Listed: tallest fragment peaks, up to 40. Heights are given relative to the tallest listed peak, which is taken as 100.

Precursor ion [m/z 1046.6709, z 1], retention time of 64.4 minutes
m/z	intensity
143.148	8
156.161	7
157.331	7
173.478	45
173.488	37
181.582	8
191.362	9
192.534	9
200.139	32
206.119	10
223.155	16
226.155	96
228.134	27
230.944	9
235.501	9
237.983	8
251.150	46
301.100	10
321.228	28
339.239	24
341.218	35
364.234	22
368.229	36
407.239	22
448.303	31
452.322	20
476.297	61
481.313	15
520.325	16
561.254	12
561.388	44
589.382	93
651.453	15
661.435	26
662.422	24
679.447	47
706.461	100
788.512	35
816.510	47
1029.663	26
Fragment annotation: 200.139 [a2], 228.134 [b2], 339.239 [int. LPK], 341.218 [b3], 364.234 [int. LHI], 368.229 [y3], 452.322 [int. LLPK], 476.297 [int. PKLH], 481.313 [y4], 589.382 [int. PKLHI], 651.453 [a6], 661.435 [b6-H2O], 662.422 [b6-NH3], 679.447 [b6], 706.461 [y6], 788.512 [a7], 816.510 [b7]
Best match: NLLPKLHIV (secure)
Mods: none
Calculated monoisotopic mass: 1045.6648 Da
Explained intensity: 56%
Cleavages seen: 5 of 8
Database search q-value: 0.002
Precursor neutral mass: 1045.664 Da

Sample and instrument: The sample derives from Homo sapiens. Which protease was used? None; the peptides were measured undigested. The data come from Orbitrap Fusion.